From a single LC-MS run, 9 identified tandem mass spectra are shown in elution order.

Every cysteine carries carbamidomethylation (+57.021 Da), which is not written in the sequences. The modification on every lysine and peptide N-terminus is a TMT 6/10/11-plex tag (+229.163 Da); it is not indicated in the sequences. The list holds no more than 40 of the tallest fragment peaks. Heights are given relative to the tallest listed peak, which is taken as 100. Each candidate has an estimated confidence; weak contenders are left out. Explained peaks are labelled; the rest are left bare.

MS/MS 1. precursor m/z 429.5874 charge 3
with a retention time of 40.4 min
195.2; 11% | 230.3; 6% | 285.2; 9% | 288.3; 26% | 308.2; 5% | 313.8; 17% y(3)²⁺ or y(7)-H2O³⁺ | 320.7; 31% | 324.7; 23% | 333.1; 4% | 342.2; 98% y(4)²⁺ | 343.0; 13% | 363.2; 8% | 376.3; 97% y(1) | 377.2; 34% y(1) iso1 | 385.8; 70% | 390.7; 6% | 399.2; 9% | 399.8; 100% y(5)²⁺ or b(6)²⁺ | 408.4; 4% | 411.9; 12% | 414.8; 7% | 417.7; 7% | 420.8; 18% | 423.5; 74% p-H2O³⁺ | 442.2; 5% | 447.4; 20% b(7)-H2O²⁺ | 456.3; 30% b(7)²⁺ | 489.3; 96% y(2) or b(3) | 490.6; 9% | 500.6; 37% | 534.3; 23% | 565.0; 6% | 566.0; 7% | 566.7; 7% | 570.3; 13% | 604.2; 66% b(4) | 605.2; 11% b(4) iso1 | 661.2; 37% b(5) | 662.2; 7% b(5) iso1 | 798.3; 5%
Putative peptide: TGTDGHLK, probability 98%

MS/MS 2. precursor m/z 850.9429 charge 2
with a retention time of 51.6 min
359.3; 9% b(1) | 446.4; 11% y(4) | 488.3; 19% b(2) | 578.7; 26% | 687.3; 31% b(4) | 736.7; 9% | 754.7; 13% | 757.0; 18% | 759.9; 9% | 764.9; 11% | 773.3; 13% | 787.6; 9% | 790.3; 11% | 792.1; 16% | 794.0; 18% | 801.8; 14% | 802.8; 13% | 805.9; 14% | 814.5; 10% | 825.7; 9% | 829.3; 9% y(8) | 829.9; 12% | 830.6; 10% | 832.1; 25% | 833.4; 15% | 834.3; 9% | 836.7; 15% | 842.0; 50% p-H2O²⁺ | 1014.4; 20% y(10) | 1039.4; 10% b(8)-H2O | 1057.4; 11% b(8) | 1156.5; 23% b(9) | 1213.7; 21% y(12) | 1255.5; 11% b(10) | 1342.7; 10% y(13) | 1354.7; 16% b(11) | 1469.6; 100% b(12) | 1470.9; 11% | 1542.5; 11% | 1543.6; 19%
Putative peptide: EEAQGQGQVVVDGR, probability 99%

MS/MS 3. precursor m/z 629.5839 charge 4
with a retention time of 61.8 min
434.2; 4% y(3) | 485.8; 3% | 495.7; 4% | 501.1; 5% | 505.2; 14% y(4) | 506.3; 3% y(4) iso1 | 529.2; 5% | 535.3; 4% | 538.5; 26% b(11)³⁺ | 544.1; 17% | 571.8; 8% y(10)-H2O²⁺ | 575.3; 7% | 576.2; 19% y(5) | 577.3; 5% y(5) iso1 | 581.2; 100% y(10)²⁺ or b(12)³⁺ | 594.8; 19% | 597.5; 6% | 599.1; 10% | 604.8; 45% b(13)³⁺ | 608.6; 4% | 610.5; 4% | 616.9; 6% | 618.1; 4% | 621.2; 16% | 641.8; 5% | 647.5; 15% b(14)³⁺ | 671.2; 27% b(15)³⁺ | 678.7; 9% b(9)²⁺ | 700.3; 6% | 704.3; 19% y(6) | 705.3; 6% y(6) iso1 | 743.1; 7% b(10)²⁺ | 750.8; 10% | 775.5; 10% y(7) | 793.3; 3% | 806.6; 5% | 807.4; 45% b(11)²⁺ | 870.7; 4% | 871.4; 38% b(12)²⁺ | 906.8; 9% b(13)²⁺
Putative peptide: LHLQQLHQQEQQAQAAQMR, probability 99%

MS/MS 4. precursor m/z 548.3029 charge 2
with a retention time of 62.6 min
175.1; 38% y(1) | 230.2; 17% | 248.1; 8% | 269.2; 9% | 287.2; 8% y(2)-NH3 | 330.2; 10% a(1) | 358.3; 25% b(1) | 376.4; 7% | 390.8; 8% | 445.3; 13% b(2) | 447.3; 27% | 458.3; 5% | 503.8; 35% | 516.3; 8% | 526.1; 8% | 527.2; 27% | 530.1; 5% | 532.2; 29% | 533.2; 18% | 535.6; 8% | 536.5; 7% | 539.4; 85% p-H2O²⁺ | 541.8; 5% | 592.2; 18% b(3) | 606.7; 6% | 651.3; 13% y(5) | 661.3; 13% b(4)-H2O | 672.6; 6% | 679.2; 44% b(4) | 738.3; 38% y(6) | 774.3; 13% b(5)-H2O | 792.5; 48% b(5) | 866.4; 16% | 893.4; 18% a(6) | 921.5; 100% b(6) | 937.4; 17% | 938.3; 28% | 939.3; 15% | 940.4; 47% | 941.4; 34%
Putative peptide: QSFSLER, probability 99%

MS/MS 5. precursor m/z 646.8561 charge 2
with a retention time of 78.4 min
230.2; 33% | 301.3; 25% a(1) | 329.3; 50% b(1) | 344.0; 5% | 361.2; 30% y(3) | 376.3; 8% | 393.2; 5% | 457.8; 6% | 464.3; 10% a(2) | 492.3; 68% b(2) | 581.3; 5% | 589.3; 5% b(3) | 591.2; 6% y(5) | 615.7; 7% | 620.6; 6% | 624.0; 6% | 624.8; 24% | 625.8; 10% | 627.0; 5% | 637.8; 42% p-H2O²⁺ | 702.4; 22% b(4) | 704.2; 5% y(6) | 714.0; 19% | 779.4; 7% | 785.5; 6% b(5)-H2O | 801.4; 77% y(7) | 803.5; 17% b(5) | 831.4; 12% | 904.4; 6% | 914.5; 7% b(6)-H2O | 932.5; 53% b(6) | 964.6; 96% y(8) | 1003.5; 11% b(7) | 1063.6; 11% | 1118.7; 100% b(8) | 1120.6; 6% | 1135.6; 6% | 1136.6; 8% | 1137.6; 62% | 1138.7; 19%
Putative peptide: VYPLTEADR, probability 99%

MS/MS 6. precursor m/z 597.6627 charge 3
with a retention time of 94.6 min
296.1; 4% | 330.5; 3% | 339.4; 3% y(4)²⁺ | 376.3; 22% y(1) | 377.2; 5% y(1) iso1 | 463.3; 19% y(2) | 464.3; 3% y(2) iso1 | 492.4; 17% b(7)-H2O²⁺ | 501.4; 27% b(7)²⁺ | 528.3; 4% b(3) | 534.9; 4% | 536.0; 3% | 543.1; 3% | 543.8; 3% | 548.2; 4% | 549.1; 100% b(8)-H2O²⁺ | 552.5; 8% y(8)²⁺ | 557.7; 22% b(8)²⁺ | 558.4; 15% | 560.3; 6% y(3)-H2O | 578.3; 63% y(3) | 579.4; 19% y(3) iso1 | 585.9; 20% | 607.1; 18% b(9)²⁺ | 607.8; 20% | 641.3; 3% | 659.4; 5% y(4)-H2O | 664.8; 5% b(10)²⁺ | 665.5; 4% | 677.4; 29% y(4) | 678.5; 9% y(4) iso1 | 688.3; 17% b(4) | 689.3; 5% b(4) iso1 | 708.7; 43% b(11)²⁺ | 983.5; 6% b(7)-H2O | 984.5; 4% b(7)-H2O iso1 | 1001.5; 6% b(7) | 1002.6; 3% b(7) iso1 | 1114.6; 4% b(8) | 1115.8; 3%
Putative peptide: ANICPDTLVDSK, probability 99%

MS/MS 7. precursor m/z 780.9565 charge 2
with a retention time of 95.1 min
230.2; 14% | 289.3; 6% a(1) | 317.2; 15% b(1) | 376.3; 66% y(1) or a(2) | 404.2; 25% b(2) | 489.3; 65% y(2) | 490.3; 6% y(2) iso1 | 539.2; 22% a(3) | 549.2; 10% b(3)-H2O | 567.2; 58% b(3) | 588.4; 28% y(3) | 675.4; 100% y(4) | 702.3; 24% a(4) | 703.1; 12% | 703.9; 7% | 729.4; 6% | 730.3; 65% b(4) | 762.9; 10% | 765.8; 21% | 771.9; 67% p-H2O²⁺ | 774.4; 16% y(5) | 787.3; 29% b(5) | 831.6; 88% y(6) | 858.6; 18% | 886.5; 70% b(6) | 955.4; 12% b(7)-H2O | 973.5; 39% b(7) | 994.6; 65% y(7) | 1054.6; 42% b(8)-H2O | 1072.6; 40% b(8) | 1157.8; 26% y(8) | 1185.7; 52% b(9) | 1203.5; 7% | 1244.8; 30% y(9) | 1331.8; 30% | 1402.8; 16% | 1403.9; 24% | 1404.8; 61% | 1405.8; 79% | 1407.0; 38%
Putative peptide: SSYYGVSVLK, probability 99%

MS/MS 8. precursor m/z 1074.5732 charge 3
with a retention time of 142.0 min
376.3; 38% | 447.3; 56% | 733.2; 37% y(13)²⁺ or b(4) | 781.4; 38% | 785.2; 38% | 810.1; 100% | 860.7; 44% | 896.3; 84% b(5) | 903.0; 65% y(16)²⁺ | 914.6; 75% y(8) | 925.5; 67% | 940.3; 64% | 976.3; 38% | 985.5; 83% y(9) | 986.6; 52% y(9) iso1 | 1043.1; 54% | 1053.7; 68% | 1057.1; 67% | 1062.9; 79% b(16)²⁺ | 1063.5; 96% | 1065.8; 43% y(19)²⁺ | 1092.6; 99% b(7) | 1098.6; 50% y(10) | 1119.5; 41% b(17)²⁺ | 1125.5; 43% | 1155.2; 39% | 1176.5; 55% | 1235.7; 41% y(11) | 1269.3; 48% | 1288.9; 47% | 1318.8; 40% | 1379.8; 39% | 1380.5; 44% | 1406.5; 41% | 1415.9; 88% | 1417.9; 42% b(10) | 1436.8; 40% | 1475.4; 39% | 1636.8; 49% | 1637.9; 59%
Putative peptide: FLNEYPVPVEPLEETHLAAQQLAEVR, probability 90%

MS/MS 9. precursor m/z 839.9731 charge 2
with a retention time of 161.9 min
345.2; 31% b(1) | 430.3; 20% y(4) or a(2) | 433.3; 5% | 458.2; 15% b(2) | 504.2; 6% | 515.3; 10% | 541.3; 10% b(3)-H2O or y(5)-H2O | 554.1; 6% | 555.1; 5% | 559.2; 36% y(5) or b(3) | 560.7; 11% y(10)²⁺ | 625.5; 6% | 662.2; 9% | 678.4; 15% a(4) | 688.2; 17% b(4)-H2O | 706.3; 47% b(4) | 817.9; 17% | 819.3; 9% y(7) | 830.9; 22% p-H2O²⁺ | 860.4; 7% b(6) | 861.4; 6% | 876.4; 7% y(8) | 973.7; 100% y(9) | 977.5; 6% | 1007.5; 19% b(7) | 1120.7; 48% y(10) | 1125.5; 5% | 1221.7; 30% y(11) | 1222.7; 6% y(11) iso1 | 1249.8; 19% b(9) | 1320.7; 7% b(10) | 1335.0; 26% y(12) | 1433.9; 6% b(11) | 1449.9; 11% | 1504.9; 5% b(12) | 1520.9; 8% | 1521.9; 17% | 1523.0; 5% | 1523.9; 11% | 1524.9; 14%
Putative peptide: DLTFPGFLEALAR, probability 99%

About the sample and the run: This one is from Paratrimastix pyriformis. Protease for the digest: trypsin. The measurements used Orbitrap Fusion as the mass spectrometer and CID for fragmentation. Expect fragment mass errors of up to 0.5 m/z.